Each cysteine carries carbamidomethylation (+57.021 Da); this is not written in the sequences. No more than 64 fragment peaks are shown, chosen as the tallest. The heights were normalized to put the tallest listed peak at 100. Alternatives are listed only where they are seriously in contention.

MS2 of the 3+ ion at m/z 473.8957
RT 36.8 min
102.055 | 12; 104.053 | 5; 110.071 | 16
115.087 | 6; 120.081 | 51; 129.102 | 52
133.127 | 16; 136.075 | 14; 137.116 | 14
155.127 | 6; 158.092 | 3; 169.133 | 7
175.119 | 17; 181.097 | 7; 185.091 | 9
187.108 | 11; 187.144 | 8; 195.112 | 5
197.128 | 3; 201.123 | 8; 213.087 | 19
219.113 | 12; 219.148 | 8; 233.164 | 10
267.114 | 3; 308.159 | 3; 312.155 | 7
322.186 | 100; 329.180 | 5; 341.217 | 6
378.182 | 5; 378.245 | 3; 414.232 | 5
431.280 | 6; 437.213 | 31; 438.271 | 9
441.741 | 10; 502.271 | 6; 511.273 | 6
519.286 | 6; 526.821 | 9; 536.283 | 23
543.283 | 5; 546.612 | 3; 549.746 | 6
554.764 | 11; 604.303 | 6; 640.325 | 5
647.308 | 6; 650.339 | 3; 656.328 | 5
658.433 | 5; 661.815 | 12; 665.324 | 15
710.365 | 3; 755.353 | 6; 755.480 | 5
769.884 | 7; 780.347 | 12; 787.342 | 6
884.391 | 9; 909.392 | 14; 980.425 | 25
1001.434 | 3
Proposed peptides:
1) PDVKAEDEVDFR	very high
Mods: none
Molecular formula: C61H94N16O23
Monoisotopic mass: 1418.6678 Da
Share of listed intensity explained: 58%
Organism: Homo sapiens
Observed mass: 1418.665 Da
Order not fixed by the main ion series: none
Explained peaks:
mz,ion
102.055,imm(E)
120.081,imm(F)
158.092,y1-17
175.119,y1
185.091,a2
213.087,b2
219.113,y3(2+)
312.155,b3
322.186,y2
329.180,internal KAE
378.182,b7(2+)
414.232,internal DVKA
437.213,y3
536.283,y4
549.746,b10(2+)
554.764,y9(2+)
604.303,y10(2+)
640.325,b6
647.308,y5-18
661.815,y11(2+)
665.324,y5
755.353,b7
780.347,y6
884.391,b8
909.392,y7
980.425,y8

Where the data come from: The sample under study is from Homo sapiens. Fragmentation | HCD.